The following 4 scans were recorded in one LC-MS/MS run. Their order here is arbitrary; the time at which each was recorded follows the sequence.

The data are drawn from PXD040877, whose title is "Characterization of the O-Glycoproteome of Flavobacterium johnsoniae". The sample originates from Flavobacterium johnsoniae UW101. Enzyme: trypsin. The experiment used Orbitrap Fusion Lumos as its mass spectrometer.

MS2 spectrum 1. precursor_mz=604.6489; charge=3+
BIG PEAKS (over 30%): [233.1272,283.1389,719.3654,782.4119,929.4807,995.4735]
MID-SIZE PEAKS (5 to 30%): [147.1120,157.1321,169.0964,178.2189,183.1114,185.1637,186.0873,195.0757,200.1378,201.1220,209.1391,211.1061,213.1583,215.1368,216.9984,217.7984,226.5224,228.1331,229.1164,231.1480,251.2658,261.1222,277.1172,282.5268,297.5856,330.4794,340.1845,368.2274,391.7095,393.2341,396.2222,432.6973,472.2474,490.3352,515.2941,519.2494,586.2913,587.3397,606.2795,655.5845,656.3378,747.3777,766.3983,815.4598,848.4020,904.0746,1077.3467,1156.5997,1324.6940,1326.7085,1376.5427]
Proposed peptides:
1) INPYPANLFPVNHTSK - 99%
Peaks accounted for: 147.1120 y1; 200.1378 a2; 211.1061 b2-NH3; 228.1331 b2; 283.1389 PAN internal; 391.7095 y7++; 396.2222 PANL internal; 472.2474 y4; 586.2913 y5; 656.3378 b6; 782.4119 y7; 929.4807 y8; 1156.5997 y10; 1324.6940 y12
RT: 32.5 min

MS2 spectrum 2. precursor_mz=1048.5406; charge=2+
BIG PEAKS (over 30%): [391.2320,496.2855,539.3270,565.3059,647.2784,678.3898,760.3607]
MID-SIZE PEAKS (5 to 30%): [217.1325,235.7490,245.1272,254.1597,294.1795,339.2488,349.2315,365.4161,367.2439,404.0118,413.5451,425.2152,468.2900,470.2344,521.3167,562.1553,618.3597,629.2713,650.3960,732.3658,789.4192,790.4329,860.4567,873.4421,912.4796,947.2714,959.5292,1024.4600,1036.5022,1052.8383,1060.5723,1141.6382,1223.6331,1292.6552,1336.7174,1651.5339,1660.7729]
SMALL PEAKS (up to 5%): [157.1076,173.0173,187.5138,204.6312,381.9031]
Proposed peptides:
1) RPLEC[+47.9847]LLYTVAGNNLPFK - 90%
Peaks accounted for: 217.1325 PF-CO internal; 245.1272 PF internal; 254.1597 b2; 294.1795 y2; 339.2488 a3; 349.2315 b3-H2O; 367.2439 b3; 391.2320 y3; 468.2900 a4; 496.2855 b4; 618.3597 y5; 629.2713 b5-H2O; 647.2784 b5; 732.3658 a6; 760.3607 b6; 789.4192 y7; 860.4567 y8; 873.4421 b7; 959.5292 y9; 1036.5022 b8; 1060.5723 y10; 1223.6331 y11; 1336.7174 y12
RT: 46.6 min

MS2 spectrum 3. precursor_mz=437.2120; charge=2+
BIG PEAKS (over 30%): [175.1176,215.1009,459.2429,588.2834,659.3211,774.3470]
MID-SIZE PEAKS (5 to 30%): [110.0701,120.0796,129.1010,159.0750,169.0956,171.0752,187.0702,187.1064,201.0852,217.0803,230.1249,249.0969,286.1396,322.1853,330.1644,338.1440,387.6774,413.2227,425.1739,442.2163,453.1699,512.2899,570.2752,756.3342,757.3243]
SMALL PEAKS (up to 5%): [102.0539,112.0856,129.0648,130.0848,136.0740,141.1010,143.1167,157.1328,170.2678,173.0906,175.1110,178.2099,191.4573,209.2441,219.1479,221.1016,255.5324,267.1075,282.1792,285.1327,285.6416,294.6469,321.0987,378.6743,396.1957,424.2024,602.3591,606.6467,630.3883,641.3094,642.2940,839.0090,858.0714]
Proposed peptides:
1) VN[+0.9840]AEHFR - 99%
Peaks accounted for: 102.0539 immonium E; 110.0701 immonium H; 112.0856 immonium R-NH3; 120.0796 immonium F; 159.0750 N[+0.9840]A-CO internal; 173.0906 AE-CO internal; 175.1176 y1; 187.0702 N[+0.9840]A internal; 187.1064 a2; 201.0852 AE internal; 215.1009 b2; 249.0969 EH-H2O internal; 267.1075 EH internal; 285.1327 HF internal; 285.6416 y4-H2O++; 286.1396 b3; 294.6469 y4++; 322.1853 y2; 330.1644 y5++; 338.1440 AEH internal; 378.6743 y6-H2O++; 387.6774 y6++; 442.2163 y3-NH3; 453.1699 N[+0.9840]AEH internal; 459.2429 y3; 570.2752 y4-H2O; 588.2834 y4; 641.3094 y5-H2O; 642.2940 y5-NH3; 659.3211 y5; 756.3342 y6-H2O; 757.3243 y6-NH3; 774.3470 y6
RT: 20.7 min

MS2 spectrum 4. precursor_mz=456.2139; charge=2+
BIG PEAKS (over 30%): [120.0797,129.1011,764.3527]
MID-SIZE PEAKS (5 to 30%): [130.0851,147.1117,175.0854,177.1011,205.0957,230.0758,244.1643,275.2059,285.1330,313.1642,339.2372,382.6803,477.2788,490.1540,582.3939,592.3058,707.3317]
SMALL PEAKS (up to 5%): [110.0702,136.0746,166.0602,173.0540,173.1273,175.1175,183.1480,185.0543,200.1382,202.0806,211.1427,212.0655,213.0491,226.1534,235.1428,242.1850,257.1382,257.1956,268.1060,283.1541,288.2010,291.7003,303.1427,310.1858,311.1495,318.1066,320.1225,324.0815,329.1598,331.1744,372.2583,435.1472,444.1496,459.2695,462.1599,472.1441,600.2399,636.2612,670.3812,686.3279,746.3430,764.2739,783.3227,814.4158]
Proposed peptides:
1) FGDDW[+15.9949]KK - 90%
Peaks accounted for: 120.0797 immonium F; 129.1011 y1-H2O; 130.0851 y1-NH3; 147.1117 y1; 173.0540 GD internal; 177.1011 a2; 205.0957 b2; 257.1956 y2-H2O; 275.2059 y2; 318.1066 DW[+15.9949] internal; 320.1225 b3; 331.1744 W[+15.9949]K internal; 382.6803 y6++; 435.1472 b4; 459.2695 y3-H2O; 477.2788 y3; 490.1540 GDDW[+15.9949] internal; 592.3058 y4; 707.3317 y5; 746.3430 y6-H2O; 764.3527 y6
RT: 20.8 min